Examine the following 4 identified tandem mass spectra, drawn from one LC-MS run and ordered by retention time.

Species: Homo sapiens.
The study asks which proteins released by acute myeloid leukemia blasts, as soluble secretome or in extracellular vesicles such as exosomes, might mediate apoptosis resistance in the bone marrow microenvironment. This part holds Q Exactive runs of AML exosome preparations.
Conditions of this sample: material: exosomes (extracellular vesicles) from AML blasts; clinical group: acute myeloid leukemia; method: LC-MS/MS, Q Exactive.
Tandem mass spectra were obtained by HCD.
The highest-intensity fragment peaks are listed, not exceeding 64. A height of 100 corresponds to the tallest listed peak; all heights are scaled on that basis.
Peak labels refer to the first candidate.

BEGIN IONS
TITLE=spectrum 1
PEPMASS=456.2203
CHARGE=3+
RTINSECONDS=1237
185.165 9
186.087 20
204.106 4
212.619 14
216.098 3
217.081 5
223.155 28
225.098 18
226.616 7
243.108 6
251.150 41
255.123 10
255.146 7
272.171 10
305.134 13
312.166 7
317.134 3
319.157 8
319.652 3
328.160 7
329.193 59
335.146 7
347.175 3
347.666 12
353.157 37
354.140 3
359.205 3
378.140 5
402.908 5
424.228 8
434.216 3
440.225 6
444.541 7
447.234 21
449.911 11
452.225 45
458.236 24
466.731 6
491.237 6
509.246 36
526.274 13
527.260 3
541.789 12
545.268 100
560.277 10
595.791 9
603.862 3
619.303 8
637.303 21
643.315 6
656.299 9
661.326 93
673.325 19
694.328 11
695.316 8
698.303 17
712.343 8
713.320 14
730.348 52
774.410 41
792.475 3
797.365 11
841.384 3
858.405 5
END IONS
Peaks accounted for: 272.171 is y2 | 329.193 is y3 | 458.236 is y4 | 545.268 is y5 | 673.325 is y6 | 730.348 is y7 | 858.405 is y8 | 225.098 is b2 | 353.157 is b3 | 452.225 is b4 | 226.616 is b4++ | 509.246 is b5 | 637.303 is b6 | 319.157 is b6++ | 694.328 is b7 | 347.666 is b7++ | 255.146 is y2-NH3 | 312.166 is y3-NH3 | 440.225 is y4-H2O | 527.260 is y5-H2O | 656.299 is y6-NH3 | 328.160 is y6-H2O++ | 712.343 is y7-H2O | 713.320 is y7-NH3 | 841.384 is y8-NH3 | 335.146 is b3-H2O | 434.216 is b4-H2O | 491.237 is b5-H2O | 424.228 is a4 | 186.087 is int(GQ) | 216.098 is int(SQ) | 217.081 is int(SE) | 243.108 is int(GQG)
Peptide matches: {"HSQVGQGQSEGPR": 0.99}
Error: +0.4 ppm; Cleavages seen: 10 of 12; From protein: Filaggrin (FLG, P20930); Protein's organism: Homo sapiens; Neutral mass: 1365.639 Da

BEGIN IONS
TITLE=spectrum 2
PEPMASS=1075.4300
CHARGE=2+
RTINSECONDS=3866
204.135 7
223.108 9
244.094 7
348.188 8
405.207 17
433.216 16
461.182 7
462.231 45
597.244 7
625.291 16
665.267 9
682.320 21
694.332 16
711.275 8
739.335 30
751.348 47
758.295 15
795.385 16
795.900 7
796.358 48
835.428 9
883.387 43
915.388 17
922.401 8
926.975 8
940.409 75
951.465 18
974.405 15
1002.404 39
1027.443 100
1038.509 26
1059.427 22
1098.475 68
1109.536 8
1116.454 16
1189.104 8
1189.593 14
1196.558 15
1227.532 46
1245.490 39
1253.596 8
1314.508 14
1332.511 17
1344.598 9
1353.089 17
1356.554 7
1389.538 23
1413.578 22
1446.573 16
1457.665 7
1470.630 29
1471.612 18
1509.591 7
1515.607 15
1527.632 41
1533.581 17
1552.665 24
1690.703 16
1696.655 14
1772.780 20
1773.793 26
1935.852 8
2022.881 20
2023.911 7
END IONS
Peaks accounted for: 204.135 is y2 | 348.188 is y4 | 405.207 is y5 | 462.231 is y6 | 625.291 is y7 | 682.320 is y8 | 739.335 is y9 | 796.358 is y10 | 883.387 is y11 | 940.409 is y12 | 1027.443 is y13 | 1098.475 is y14 | 1227.532 is y15 | 1356.554 is y16 | 1413.578 is y17 | 1470.630 is y18 | 1527.632 is y19 | 1690.703 is y20 | 922.401 is y12-H2O | 1509.591 is y19-H2O | 244.094 is int(GGE)
Peptide matches: {"[+42.0106]-ESGGSYGGGEEASGSGGGYGGGSGK": 0.99}
Error: -0.6 ppm; Cleavages seen: 18 of 24; From protein: Keratin, type I cytoskeletal 9 (KRT9, P35527); Protein's organism: Homo sapiens; Neutral mass: 2148.845 Da

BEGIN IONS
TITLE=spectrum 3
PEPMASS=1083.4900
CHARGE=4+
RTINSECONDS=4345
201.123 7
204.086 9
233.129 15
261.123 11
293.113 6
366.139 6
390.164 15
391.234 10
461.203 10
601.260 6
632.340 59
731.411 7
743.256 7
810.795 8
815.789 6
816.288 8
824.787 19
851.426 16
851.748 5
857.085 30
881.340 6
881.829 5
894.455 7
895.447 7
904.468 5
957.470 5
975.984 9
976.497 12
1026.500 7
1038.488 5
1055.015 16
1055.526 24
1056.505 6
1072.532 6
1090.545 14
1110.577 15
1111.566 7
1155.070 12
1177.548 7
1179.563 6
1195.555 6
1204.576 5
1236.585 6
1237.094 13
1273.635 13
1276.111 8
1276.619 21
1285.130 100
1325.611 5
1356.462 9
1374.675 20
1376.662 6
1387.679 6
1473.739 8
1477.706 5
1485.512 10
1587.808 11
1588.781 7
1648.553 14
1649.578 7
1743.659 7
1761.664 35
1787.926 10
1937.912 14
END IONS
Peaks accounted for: 391.234 is y3 | 632.340 is y6 | 731.411 is y7 | 1110.577 is y11 | 1273.635 is y12 | 1374.675 is y13 | 1473.739 is y14 | 1587.808 is y15 | 1787.926 is y17 | 894.455 is y17++ | 975.984 is y18++ | 1026.500 is y19++ | 1055.015 is y20++ | 1090.545 is y21++ | 1155.070 is y22++ | 1236.585 is y23++ | 1285.130 is y24++ | 857.085 is y24+++ | 1649.578 is b14 | 881.829 is b15++ | 1276.111 is y24-H2O++ | 1276.619 is y24-NH3++ | 816.288 is b14-H2O++ | 201.123 is int(SL) | 233.129 is int(PY-CO) | 261.123 is int(PY) | 293.113 is int(EY) | 390.164 is int(PYE) | 461.203 is int(PYEA) | 1237.094 is y23++ isotope
Peptide matches: {"SC[+57.0215]M[+15.9949]DNKDGSC[+57.0215]SVEYIPYEAGTYSLNVTYGGHQVPGSPFK": 0.90}
Error: +8.8 ppm; Cleavages seen: 17 of 38; From protein: Filamin-A (FLNA, P21333); Protein's organism: Homo sapiens; Neutral mass: 4329.931 Da

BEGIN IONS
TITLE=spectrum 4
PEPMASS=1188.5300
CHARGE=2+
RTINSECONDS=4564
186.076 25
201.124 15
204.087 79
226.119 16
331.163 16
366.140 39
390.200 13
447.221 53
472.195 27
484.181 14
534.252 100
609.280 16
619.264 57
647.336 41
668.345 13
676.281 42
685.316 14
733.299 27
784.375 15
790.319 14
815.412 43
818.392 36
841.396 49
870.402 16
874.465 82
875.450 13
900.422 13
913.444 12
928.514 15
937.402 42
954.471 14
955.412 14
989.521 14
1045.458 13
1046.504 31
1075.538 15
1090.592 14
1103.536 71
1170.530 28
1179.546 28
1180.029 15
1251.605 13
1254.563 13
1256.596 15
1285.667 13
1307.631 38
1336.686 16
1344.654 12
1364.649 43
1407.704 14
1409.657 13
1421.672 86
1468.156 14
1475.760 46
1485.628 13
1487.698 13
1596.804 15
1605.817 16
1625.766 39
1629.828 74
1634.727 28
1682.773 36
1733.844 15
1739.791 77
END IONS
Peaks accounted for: 390.200 is y3 | 447.221 is y4 | 534.252 is y5 | 647.336 is y6 | 874.465 is y9 | 1046.504 is y11 | 1103.536 is y12 | 1307.631 is y14 | 1364.649 is y15 | 1421.672 is y16 | 1625.766 is y18 | 1682.773 is y19 | 1739.791 is y20 | 870.402 is y20++ | 955.412 is b12 | 472.195 is b7-H2O | 619.264 is b8-H2O | 676.281 is b9-H2O | 733.299 is b10-H2O | 790.319 is b11-H2O | 937.402 is b12-H2O | 1179.546 is parent-H2O++ | 1180.029 is parent-NH3++ | 201.124 is int(LS)
Peptide matches: {"GGFGGGGFGGGFGGGFGGDGGLLSGNEK": 0.90}
Error: -4.7 ppm; Cleavages seen: 13 of 27; From protein: Keratin, type I cytoskeletal 10 (KRT10, P13645); Protein's organism: Homo sapiens; Neutral mass: 2375.045 Da